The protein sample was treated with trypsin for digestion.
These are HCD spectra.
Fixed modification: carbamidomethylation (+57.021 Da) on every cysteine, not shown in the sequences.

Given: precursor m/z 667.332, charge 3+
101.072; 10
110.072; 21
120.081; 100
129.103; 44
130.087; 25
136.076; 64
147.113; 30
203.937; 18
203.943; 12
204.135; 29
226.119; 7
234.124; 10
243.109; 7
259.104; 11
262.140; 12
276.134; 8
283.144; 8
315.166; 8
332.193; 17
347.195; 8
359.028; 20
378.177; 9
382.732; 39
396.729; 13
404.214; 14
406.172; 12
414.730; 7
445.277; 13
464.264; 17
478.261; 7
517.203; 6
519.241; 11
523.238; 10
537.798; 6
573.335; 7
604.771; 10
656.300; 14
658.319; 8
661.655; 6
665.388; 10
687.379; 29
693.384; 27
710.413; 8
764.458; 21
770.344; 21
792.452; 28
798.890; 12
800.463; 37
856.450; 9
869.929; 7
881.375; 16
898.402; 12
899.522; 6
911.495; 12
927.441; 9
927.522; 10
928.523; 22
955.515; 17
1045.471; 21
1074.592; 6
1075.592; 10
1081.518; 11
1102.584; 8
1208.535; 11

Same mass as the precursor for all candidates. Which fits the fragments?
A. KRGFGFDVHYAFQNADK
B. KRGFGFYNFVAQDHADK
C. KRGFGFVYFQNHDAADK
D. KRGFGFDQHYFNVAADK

The answer is C.

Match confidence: 99%
Fragment annotation:
- 120.08: immonium F
- 136.08: immonium Y
- 129.10: y1-H2O
- 147.11: y1
- 792.45: b7
- 693.38: b6
- 130.09: y1-NH3
- 1045.47: y9
- 764.46: a7
- 110.07: immonium H
- 770.34: y7
- 955.52: b8
- 881.38: y8-NH3
- 404.21: y4
- 656.30: y6
- 396.73: b7++
- 898.40: y8
- 798.89: b13++
- 262.14: y2
- 519.24: y5
- 1208.54: y10
- 927.52: a8
- 604.77: y10++
- 523.24: y9++
- 101.07: immonium Q
- 665.39: a6
- 927.44: b16++
- 315.17: y3-H2O
- 276.13: internal-FQ
- 347.20: b6++
- 1102.58: b9
- 478.26: b8++
- 243.11: internal-QN
- 869.93: b15++
- 1074.59: a9
- 661.66: precursor-NH3+++